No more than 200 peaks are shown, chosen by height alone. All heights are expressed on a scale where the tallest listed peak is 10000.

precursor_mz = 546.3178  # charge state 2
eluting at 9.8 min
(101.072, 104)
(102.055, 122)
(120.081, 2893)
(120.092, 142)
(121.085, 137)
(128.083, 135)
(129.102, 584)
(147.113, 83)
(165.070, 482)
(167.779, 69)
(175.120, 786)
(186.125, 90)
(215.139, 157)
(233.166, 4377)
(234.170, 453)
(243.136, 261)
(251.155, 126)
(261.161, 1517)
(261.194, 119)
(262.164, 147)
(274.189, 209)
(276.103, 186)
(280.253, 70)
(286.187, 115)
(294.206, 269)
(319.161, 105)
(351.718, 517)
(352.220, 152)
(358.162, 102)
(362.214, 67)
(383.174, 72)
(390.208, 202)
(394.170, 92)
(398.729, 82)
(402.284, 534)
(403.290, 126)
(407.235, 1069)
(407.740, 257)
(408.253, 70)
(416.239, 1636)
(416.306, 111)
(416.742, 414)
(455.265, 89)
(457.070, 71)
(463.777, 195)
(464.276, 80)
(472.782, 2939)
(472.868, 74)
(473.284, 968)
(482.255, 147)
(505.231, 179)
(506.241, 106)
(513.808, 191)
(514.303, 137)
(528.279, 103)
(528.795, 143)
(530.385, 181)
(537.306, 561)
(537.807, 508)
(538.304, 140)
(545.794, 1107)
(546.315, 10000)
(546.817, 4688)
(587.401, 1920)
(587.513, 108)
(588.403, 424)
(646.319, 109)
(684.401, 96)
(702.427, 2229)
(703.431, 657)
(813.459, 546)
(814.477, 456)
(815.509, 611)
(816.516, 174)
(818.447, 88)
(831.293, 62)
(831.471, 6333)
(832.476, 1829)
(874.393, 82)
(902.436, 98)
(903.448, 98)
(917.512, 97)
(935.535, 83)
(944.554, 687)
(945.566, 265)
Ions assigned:
175.120	y1+
274.189	y2+
402.284	y3+
530.385	y4+
587.401	y5+
294.206	y5++
702.427	y6+
351.718	y6++
831.471	y7+
416.239	y7++
944.554	y8+
472.782	y8++
261.161	b2+
390.208	b3+
505.231	b4+
818.447	b7+
917.512	b8+
813.459	y7-H2O+
407.235	y7-H2O++
463.777	y8-H2O++
233.166	a2+
537.306	parent-H2O++
546.315	parent++
186.125	internal-GK
215.139	internal-LE-CO
243.136	internal-LE
358.162	internal-LED
102.055	imm(E)
120.081	imm(F)
121.085	imm(F) isotope
234.170	a2+ isotope
262.164	b2+ isotope
352.220	y6++ isotope
403.290	y3+ isotope
407.740	y7-H2O++ isotope
416.742	y7++ isotope
464.276	y8-H2O++ isotope
473.284	y8++ isotope
537.807	parent-H2O++ isotope
538.304	parent-H2O++ 2nd isotope
546.817	parent++ isotope
588.403	y5+ isotope
703.431	y6+ isotope
832.476	y7+ isotope
Candidates, best first:
1. FLEDGKKVR, near certain, 99%
PTMs: none | Chemical formula: C49H82N14O14 | Intensity explained: 88% | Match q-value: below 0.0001 | Measured neutral mass: 1090.621 Da | Order not shown by the fragments: none

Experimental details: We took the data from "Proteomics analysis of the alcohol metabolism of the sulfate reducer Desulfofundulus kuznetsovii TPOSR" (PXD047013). In terms of species, the sample is from Desulfofundulus sp. TPOSR. Conditions of this sample: strain: TPOSR (DSM 110707); genome: GCF_011393055.1; material: cells; treatment: lactate (20 mM) as electron donor; time: mid-exponential phase. Enzymatic digestion was performed using trypsin. Setup: Orbitrap Exploris 480, HCD.